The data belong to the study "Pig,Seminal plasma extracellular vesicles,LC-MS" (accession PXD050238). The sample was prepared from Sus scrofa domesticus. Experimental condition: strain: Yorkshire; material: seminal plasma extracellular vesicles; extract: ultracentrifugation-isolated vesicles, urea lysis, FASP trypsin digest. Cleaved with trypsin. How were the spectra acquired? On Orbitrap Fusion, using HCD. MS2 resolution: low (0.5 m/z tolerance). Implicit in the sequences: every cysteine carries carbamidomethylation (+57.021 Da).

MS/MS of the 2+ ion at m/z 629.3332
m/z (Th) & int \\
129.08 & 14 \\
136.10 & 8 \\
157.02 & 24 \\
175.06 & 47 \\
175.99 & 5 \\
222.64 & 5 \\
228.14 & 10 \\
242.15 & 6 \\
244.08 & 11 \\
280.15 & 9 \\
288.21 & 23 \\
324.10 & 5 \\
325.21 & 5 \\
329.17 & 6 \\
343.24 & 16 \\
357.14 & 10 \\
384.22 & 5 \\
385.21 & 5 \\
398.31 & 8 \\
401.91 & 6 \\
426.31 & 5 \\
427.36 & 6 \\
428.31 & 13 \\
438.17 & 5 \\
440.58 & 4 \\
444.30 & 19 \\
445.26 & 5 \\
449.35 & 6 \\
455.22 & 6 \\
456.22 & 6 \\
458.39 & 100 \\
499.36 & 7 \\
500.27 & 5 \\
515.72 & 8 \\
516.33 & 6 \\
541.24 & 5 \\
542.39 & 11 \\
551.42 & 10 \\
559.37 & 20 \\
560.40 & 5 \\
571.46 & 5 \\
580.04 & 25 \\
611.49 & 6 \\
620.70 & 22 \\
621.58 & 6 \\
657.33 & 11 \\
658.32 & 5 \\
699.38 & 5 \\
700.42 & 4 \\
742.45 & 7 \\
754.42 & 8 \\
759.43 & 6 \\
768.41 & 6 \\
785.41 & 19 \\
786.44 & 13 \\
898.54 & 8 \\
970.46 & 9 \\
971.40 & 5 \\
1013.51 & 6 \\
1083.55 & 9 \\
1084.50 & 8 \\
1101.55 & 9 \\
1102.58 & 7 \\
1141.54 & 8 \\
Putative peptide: VGADLQDDIRR
Posterior probability: 0.99
Precursor mass error: +3.6 ppm
Matched intensity: 59%
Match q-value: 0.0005
Order taken from the database: Q6-D7, I9-R10
Ion assignments: 129.08 (a2), 157.02 (b2), 175.06 (y1), 228.14 (b3), 343.24 (b4), 426.31 (y3-H2O), 427.36 (y3-NH3), 438.17 (b5-H2O), 444.30 (y3), 445.26 (y3 M+1), 456.22 (b5), 458.39 (y7 2+), 541.24 (y4-H2O), 551.42 (y9 2+), 559.37 (y4), 560.40 (y4 M+1), 580.04 (y10 2+), 657.33 (y5-NH3), 658.32 (y5-NH3 M+1), 699.38 (b7), 785.41 (y6-NH3), 898.54 (y7-NH3), 1013.51 (y8-NH3), 1083.55 (b10), 1101.55 (y9), 1102.58 (y9 M+1), 1141.54 (y10-NH3)